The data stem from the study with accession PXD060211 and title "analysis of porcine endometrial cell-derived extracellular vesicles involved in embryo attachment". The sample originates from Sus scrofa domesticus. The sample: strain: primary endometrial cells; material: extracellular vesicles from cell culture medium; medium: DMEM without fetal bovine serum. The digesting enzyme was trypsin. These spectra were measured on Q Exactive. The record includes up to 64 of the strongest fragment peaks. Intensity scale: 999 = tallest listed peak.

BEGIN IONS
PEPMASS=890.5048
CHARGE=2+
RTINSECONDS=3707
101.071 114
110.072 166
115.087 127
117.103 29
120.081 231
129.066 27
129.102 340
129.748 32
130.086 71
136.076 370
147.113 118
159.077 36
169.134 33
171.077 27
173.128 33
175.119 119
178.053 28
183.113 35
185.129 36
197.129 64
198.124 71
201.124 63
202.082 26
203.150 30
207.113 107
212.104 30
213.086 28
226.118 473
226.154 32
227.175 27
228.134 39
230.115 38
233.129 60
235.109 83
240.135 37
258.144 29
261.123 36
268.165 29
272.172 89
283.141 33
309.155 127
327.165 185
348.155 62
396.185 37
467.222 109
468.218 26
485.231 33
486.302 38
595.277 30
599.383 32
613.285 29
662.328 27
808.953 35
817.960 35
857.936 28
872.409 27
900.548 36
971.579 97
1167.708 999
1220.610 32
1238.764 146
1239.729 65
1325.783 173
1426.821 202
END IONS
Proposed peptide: GAPQTSAPVATTVITIPR
Estimated confidence: 0.99
Formula: C78H134N22O25; Calculated mass: 1778.9890 Da; Explained intensity: 54%; Bond coverage: 11 of 17; Cleavage: one end was not made by the enzyme; Stretches of unproven order: G1-A2, S6-A7, P8-V9, T11-V13, T15-I16
Interpreted peaks: [(175.119, "y(1)"), (272.172, "y(2)"), (486.302, "y(4)"), (599.383, "y(5)"), (900.548, "y(8)"), (971.579, "y(9)"), (1167.708, "y(11)"), (1325.783, "y(13)"), (1426.821, "y(14)"), (129.066, "b(2)"), (226.118, "b(3)"), (613.285, "b(7)"), (817.960, "y(16)-NH3++"), (595.277, "b(7)-H2O"), (101.071, "a(2)"), (198.124, "a(3)"), (159.077, "int SA"), (169.134, "int PV-CO"), (173.128, "int TV-CO"), (183.113, "int TV-H2O"), (197.129, "int PV"), (201.124, "int TV"), (212.104, "int QT-H2O"), (230.115, "int QT"), (268.165, "int APV"), (309.155, "int PQT-H2O"), (327.165, "int PQT"), (485.231, "int PQTSA")]